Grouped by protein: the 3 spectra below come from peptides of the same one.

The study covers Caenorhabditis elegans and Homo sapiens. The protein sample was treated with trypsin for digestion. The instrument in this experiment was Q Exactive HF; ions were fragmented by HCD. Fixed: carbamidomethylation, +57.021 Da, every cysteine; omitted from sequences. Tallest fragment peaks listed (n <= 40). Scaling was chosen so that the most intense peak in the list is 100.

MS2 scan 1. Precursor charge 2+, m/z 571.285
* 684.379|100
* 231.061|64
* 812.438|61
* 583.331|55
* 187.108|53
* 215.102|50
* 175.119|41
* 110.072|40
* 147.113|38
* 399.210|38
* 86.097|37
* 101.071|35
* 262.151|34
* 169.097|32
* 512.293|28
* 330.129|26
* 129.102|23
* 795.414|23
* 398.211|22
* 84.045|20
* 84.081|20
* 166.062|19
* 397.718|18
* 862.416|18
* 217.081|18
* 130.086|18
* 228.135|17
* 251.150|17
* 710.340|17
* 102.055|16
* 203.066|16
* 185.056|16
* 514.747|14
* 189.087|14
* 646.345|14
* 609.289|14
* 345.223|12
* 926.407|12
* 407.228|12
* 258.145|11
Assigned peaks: 175.119 y1 +R; 262.151 y2 +S; 399.210 y3 +H; 512.293 y4 +I; 583.331 y5 +A; 684.379 y6 +T; 812.438 y7 +Q; 231.061 b2 +DD; 330.129 b3 +V; 795.414 y7-NH3; 397.718 y7-H2O²⁺; 398.211 y7-NH3²⁺; 203.066 a2; 187.108 internal-DV-CO; 215.102 internal-DV; 228.135 internal-VQ; 251.150 internal-IH; 84.045 Q-NH3 immonium; 86.097 L/I immonium; 101.071 Q immonium; 110.072 H immonium
Sequence: DDVQTAIHSR - 0.99

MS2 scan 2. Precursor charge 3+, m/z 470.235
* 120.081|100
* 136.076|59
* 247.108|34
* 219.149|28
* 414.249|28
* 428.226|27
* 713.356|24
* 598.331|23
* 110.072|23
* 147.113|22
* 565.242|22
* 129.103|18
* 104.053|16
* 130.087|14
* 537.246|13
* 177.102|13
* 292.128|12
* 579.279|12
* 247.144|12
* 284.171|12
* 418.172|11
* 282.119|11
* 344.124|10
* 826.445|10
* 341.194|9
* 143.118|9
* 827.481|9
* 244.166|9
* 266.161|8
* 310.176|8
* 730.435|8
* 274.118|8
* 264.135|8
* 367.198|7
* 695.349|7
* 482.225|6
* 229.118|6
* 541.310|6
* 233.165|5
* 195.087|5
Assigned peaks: 147.113 y1 +K; 284.171 y2 +H; 341.194 y3 +G; 428.226 y4 +S; 541.310 y5 +L; 598.331 y6 +G; 713.356 y7 +D; 826.445 y8 +L; 292.128 b2 +QY; 129.103 y1-H2O; 130.087 y1-NH3; 266.161 y2-H2O; 695.349 y7-H2O; 274.118 b2-H2O; 418.172 b4-H2O; 565.242 b5-H2O; 264.135 a2; 195.087 internal-GH; 229.118 internal-LD; 282.119 internal-SGH; 110.072 H immonium; 120.081 F immonium; 136.076 Y immonium
Sequence: QYSGFLDGLSGHK - 0.99

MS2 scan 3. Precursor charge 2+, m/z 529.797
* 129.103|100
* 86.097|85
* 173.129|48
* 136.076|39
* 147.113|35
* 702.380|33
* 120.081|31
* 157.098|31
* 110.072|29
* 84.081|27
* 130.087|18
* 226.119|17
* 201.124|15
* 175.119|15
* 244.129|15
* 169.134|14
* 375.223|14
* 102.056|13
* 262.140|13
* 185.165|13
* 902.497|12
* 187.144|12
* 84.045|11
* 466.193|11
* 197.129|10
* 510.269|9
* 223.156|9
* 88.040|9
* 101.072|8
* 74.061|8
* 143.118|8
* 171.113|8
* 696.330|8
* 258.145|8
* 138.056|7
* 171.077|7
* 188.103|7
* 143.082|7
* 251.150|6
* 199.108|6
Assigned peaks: 147.113 y1 +K; 262.140 y2 +D; 375.223 y3 +I; 702.380 y7; 902.497 y9 +SI; 157.098 b2 +GV; 244.129 b3 +S; 130.087 y1-NH3; 226.119 b3-H2O; 510.269 b6-H2O; 129.103 a2; 143.118 internal-IG-CO; 171.113 internal-IG; 173.129 internal-SI-CO; 201.124 internal-SI; 258.145 internal-SIG; 84.081 K-NH3 immonium; 86.097 L/I immonium; 88.040 D immonium
Sequence: GVSIGNGVIDK - 0.99

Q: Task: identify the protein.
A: Carboxypeptidase (CELE_Y16B4A.2, K8ESM2, Caenorhabditis elegans).